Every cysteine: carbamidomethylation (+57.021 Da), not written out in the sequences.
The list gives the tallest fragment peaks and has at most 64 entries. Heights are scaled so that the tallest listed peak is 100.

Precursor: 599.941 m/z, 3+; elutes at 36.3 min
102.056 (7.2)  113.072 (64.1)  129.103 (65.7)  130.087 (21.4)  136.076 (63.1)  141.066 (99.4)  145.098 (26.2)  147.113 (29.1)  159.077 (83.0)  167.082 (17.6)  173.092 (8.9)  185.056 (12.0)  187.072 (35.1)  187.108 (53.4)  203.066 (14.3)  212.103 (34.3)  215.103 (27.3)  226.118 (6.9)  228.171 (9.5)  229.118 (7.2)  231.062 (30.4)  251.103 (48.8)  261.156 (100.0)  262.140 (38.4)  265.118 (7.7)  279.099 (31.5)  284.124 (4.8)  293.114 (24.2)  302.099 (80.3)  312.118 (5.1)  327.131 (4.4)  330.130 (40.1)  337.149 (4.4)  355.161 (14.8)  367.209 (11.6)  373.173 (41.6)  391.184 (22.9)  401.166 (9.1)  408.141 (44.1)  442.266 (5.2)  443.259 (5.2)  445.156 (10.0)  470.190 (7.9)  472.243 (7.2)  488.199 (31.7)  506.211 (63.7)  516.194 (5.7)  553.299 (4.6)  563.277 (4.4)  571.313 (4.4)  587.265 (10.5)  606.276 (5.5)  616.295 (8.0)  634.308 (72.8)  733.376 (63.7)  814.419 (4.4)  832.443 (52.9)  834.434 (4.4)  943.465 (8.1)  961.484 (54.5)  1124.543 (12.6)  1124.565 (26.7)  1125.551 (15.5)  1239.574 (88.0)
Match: GTADDVDYEVVKDEDK
Conf.: 99%
Formula: C75H116N18O33
Cleavages seen: 11 of 15
Fragment ions:
* 141.07 = b2-H2O
* 1239.57 = y10
* 159.08 = b2
* 302.10 = ADD internal
* 634.31 = y5
* 129.10 = y1-H2O
* 506.21 = y4
* 733.38 = y6
* 136.08 = Imm-Y
* 961.48 = y8
* 187.11 = DV-CO internal
* 832.44 = y7
* 251.10 = DY-CO internal
* 408.14 = DYE internal
* 373.17 = y3-H2O
* 330.13 = DDV internal
* 262.14 = y2
* 187.07 = AD internal
* 212.10 = b3-H2O
* 488.20 = y4-H2O
* 279.10 = DY internal
* 231.06 = DD internal
* 147.11 = y1
* 215.10 = DV internal
* 145.10 = TA-CO internal
* 293.11 = YE internal
* 391.18 = y3
* 130.09 = y1-NH3
* 1125.55 = y9 iso1
* 203.07 = DD-CO internal
* 1124.54 = y9
* 445.16 = DDVD internal
* 228.17 = VK internal
* 401.17 = ADDV internal
* 173.09 = TA internal
* 943.47 = y8-H2O
* 616.30 = y5-H2O
* 265.12 = YE-CO internal
* 102.06 = Imm-E
* 472.24 = y8-H2O++
* 229.12 = EV internal
* 442.27 = VVKD internal
* 327.13 = b4-H2O

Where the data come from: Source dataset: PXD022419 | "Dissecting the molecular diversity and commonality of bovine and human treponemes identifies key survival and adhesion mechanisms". The sample: material: cell pellet. The proteins were cleaved with trypsin. The instrument used was Q Exactive.